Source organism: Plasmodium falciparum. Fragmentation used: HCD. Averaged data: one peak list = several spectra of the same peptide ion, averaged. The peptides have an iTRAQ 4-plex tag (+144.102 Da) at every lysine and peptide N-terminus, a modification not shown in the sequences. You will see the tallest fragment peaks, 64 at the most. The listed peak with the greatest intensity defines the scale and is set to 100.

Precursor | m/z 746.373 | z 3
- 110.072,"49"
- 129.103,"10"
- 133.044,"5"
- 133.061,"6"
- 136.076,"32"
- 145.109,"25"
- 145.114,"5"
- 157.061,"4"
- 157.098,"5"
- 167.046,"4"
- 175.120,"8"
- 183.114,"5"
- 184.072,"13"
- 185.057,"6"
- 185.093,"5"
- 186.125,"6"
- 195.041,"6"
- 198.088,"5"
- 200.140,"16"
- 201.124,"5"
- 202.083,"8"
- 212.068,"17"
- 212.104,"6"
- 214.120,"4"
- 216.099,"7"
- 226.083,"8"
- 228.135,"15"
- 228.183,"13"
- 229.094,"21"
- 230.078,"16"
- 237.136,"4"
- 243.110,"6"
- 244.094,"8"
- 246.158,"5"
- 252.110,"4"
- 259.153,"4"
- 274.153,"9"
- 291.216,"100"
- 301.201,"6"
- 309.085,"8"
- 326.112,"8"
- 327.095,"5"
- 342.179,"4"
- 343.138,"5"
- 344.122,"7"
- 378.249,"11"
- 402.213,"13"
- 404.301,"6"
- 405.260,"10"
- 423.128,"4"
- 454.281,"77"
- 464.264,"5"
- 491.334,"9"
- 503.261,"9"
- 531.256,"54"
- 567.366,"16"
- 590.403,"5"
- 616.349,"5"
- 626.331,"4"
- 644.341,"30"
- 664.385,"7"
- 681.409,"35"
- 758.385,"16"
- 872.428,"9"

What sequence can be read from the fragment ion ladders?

The uncharged mass of the precursor at m/z 746.373 (3+) is 2236.097 Da.

y ions read from the C-terminal end; the starting point is water plus a proton (19.018):
y1 291.216: +272.198 = K(+144.10)
y2 454.281: +163.065 = Y
y3 567.366: +113.085 = L/I
y4 681.409: +114.043 = N
Spacing between the final y ion and MH+: 1555.70 = unidentified residues

Beginning at a proton (1.007), read the b ions from the N-terminus:
b1 274.153: +273.146 = E with the terminal +144.10
b2 402.213: +128.060 = Q
b3 531.256: +129.043 = E
b4 644.341: +113.085 = L/I
b5 758.385: +114.044 = N
b6 872.428: +114.043 = N

Between the cleavages of b 872.428 and y 681.409, by the precursor mass: 684.27 = unidentified residues

So far the sequence reads EQELNN{684.27}NLYK, with masses in place of the unread parts. L stands for leucine or isoleucine, which have the same mass.

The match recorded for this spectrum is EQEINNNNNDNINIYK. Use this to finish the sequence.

684.27 = NNNDNI (calculated 684.283)
Whole peptide: calculated 2236.096 Da, measured 2236.097.

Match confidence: 0.99
Fragment matches: y1 291.22; y2 454.28; b3 531.26; y4 681.41; Y immonium 136.08; b4 644.34; tag ion 145.11; internal NN 229.09; y3 567.37; b5 758.39; internal IN-CO 200.14; internal ND 230.08; internal IN 228.14; b2 402.21; b1 274.15; b6 872.43; a3 503.26; internal ND-CO 202.08; y4-NH3 664.39; internal NND 344.12; a4 616.35; a1 246.16; internal NNN 343.14; y9^2+ 626.33; internal INN 342.18